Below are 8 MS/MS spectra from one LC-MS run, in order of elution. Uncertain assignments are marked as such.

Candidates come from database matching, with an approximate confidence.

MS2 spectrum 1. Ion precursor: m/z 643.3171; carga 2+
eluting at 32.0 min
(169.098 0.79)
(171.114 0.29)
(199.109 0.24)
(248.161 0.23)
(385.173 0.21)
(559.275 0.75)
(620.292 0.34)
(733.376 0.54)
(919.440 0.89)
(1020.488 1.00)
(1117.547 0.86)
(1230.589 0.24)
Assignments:
  248.161 y2+ +TK
  620.292 y5+ +NEE
  733.376 y6+ +I
  919.440 y8+ +GE
  1020.488 y9+ +T
  1117.547 y10+ +P
  559.275 y10++
  169.098 b2+ +PA
  171.114 int PT-CO
  199.109 int PT
  385.173 int PTGE
Top candidate: PAPTGEINEETK
Match confidence: 99%
Error: -0.1 ppm | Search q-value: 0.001 | From protein: NAD(P)-binding domain-containing protein (THAPSDRAFT_32845, B8BY32) | Position in protein: 79-90

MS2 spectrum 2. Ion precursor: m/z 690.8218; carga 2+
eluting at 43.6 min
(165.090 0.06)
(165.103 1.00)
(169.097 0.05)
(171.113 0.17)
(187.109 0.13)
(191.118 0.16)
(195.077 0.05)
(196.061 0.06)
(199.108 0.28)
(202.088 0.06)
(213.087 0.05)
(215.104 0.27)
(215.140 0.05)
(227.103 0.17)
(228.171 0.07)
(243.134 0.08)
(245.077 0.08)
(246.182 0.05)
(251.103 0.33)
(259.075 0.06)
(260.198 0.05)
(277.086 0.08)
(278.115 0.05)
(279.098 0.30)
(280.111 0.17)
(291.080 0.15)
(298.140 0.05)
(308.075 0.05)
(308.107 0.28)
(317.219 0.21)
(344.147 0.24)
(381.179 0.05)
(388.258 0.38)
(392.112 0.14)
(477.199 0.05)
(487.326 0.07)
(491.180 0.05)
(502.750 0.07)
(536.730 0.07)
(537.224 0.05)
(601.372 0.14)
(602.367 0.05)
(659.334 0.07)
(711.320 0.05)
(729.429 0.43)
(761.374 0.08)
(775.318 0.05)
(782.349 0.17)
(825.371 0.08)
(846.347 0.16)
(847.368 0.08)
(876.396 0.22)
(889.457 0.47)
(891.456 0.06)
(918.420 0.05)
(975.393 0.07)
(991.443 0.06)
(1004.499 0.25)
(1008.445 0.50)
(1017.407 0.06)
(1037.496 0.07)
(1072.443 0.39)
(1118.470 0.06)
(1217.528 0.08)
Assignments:
  260.198 y2+ +LK
  317.219 y3+ +G
  388.258 y4+ +A
  487.326 y5+ +V
  601.372 y6+ +N
  729.429 y8+ +GA
  889.457 y9+ +C(cam)
  215.104 b2+ +VD
  344.147 b3+ +E
  491.180 b4+ +M(ox)
  187.109 a2+
  392.112 int DEM(ox)
Top candidate: VDEM(ox)C(cam)GANVAGLK isolated at M+1
Match confidence: 99%
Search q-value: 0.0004 | From protein: Thioredoxin (THAPSDRAFT_41697, B8C830) | Position in protein: 86-98

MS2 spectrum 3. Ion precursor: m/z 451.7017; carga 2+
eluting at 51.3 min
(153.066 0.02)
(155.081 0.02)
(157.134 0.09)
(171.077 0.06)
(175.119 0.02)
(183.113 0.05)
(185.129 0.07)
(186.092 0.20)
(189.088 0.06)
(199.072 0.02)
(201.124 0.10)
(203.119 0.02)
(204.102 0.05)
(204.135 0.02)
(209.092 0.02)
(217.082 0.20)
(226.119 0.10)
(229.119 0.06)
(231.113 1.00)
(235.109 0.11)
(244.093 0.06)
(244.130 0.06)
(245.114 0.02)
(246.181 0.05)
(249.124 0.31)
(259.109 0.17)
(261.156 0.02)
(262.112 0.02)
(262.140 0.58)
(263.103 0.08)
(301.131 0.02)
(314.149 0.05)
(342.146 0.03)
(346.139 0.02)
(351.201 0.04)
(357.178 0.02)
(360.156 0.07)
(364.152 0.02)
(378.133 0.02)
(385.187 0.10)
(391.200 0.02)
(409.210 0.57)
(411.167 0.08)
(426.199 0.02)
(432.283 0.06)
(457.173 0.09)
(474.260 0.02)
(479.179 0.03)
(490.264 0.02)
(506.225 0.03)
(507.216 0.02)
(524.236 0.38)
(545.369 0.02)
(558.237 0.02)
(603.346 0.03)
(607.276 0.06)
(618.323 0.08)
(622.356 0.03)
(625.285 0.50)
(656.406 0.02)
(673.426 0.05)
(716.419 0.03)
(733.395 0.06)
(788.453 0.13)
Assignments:
  262.140 y2+ +DK
  409.210 y3+ +F
  524.236 y4+ +D
  625.285 y5+ +T
  244.130 y2-H2O+
  245.114 y2-NH3+
  391.200 y3-H2O+
  506.225 y4-H2O+
  507.216 y4-NH3+
  607.276 y5-H2O+
  259.109 b2-H2O+
  360.156 b3-H2O+
  249.124 a2+
  189.088 int TD-CO
  199.072 int TD-H2O
  217.082 int TD
  235.109 int DF-CO
  263.103 int DF
  346.139 int FTD-H2O
  364.152 int FTD
  378.133 int DFD
  479.179 int TDFD
Top candidate: EFTDFDK isolated at M+1
Match confidence: 98%
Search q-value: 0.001

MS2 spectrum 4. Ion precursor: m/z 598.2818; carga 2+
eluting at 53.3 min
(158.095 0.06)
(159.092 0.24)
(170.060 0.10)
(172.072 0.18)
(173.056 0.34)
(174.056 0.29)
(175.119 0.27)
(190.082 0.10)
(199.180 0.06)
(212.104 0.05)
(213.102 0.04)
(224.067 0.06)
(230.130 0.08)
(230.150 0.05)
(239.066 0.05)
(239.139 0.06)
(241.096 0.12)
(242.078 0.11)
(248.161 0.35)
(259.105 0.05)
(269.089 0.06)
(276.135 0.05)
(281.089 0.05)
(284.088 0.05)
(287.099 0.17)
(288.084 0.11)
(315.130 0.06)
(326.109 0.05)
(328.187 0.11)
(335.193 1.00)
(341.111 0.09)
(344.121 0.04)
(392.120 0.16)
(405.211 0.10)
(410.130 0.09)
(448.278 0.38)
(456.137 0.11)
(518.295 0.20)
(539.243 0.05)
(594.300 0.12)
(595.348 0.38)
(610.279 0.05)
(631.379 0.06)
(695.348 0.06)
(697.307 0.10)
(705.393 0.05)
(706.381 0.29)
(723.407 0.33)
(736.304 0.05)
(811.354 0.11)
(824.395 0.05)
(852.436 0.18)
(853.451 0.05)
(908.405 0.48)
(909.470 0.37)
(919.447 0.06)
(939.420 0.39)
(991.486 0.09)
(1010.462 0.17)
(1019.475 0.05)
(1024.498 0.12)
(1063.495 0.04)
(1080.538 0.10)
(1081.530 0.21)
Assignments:
  248.161 y2+ +TK
  335.193 y3+ +S
  448.278 y4+ +L
  595.348 y5+ +F
  723.407 y6+ +Q
  909.470 y8+ +GE
  1024.498 y9+ +N(deam)
  172.072 b2+ +NG
  287.099 b3+ +N(deam)
  344.121 b4+ +G
  230.150 y2-H2O+
  705.393 y6-H2O+
  706.381 y6-NH3+
  269.089 b3-H2O+
  326.109 b4-H2O+
  456.137 b5-NH3+
  259.105 a3+
  173.056 int GN(deam)
  276.135 int QF
  315.130 int GEQ
Top candidate: NGN(deam)GEQFLSTK
Match confidence: 80%
Other candidates: N(deam)GNGEQFLSTK, probability 15%
The doubt is over which residue is modified.
From protein: Uncharacterized protein (THAPSDRAFT_24710, B8CBQ8) | Position in protein: 85-95

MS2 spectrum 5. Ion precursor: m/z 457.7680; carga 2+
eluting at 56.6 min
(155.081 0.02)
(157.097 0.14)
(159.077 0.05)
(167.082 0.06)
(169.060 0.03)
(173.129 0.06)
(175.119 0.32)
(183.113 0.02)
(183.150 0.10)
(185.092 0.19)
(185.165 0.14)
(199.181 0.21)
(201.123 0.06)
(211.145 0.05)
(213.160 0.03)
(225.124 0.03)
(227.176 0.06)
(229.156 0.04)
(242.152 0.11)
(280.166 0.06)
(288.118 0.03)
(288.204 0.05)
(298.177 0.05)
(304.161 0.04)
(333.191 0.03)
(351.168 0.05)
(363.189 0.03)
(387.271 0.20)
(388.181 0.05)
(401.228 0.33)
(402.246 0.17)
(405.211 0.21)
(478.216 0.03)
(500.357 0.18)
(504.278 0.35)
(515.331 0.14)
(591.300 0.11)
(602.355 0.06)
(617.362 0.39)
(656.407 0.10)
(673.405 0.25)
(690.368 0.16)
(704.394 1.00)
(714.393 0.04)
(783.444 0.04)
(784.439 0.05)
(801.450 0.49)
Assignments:
  175.119 y1+ +R
  304.161 y2+ +E
  504.278 y4+ +SL
  617.362 y5+ +I
  704.394 y6+ +S
  801.450 y7+ +P
  401.228 y7++
  211.145 b2+ +IP
  298.177 b3+ +S
  783.444 y7-H2O+
  280.166 b3-H2O+
  183.150 a2+
  157.097 int PS-CO
  167.082 int PS-H2O
  173.129 int SI-CO
  183.113 int SI-H2O
  185.092 int PS
  201.123 int SI
Top candidate: IPSISLER
Match confidence: 99%
Error: -2.0 ppm | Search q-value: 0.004 | From protein: Uncharacterized protein (THAPSDRAFT_22843, B8C3G5) | Position in protein: 2001-2008 | Cleavage: one end was not made by the enzyme

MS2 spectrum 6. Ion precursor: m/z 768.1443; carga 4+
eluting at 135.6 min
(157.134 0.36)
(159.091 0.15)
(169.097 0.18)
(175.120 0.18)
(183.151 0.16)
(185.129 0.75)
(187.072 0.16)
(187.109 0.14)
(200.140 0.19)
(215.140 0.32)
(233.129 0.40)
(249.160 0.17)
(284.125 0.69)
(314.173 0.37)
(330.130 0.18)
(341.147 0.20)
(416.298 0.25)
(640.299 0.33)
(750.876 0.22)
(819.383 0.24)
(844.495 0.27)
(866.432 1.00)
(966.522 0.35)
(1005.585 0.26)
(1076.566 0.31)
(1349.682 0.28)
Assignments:
  175.120 y1+ +R
  416.298 y3+ +KL
  844.495 y7+
  1349.682 y12+
  866.432 y16++
  185.129 b2+ +IA
  314.173 b3+ +E
  966.522 b10+
  200.140 y3-NH3++
  157.134 a2+
  169.097 int AP
  187.072 int DA
  187.109 int SV
  284.125 int DAP
  341.147 int PGDA
Top candidate: IAEIAKPGDAIADAPADVGM(ox)DSVAELDKLR isolated at M+2
Match confidence: 90%
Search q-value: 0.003 | From protein: Succinate dehydrogenase [ubiquinone] flavoprotein subunit, mitochondrial (THAPSDRAFT_42475, B8CCT7) | Position in protein: 461-490

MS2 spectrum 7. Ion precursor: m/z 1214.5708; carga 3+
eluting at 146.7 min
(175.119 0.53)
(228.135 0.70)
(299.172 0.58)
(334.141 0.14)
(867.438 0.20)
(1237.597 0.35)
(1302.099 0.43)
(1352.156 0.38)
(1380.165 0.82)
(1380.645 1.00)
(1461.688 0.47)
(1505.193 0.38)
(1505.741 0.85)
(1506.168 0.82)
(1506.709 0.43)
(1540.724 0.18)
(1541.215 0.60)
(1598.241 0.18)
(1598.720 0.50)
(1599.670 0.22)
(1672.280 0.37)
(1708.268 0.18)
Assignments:
  175.119 y1+ +R
  867.438 y7+
  1237.597 y21++
  1302.099 y22++ +E
  1380.165 y24++ +GV
  1461.688 y25++ +Y
  1505.193 y26++ +S
  1540.724 y27++ +A
  1598.241 y28++ +D
  228.135 b2+ +IN
  299.172 b3+ +A
  334.141 int AFD
  1541.215 y27++ isotope
Top candidate: INAFDASYGVESC(cam)VMSFITNRPANEPGFYLDR isolated at M+1
Match confidence: 90%
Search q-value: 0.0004 | From protein: Multifunctional fusion protein (rbcS, A0A8F0WFD7) | Position in protein: 83-114

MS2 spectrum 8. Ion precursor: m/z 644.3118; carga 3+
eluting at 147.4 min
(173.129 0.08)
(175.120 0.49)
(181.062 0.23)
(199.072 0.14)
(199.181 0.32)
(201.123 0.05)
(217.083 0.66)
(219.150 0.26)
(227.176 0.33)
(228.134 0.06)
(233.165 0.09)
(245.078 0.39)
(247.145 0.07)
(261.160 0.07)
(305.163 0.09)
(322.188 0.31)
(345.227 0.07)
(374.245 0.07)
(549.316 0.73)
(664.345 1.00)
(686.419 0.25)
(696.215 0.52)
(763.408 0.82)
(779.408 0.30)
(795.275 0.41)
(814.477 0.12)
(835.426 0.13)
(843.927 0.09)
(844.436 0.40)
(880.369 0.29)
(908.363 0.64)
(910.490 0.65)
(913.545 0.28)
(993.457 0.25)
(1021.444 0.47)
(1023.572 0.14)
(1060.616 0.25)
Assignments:
  175.120 y1+ +R
  322.188 y2+ +F
  549.316 y4+ +NI
  664.345 y5+ +D
  763.408 y6+ +V
  910.490 y7+ +F
  1023.572 y8+ +L
  779.408 y13++
  843.927 y14++ +E
  245.078 b2+ +DE
  696.215 b6+
  795.275 b7+ +V
  908.363 b8+ +L
  1021.444 b9+ +L
  305.163 y2-NH3+
  835.426 y14-NH3++
  217.083 a2+
  880.369 a8+
  993.457 a9+
  199.181 int LL-CO
  219.150 int FV-CO
  227.176 int LL
  228.134 int NI
  233.165 int LF-CO
  247.145 int FV
  261.160 int LF
  374.245 int LLF
Top candidate: DEEGQDVLLFVDNIFR with a sodium ion in place of a proton (+21.982 Da) (unlocalised)
Match confidence: 90%

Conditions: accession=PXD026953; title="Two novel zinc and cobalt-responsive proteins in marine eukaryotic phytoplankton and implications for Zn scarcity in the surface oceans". The sample: organism: Thalassiosira pseudonana; strain: CCMP1335; material: whole cells; treatment: cobalt added (no zinc); time: log phase; medium: EDTA-buffered trace metal seawater medium. Peptides were produced with trypsin as the protease. Run on Q Exactive.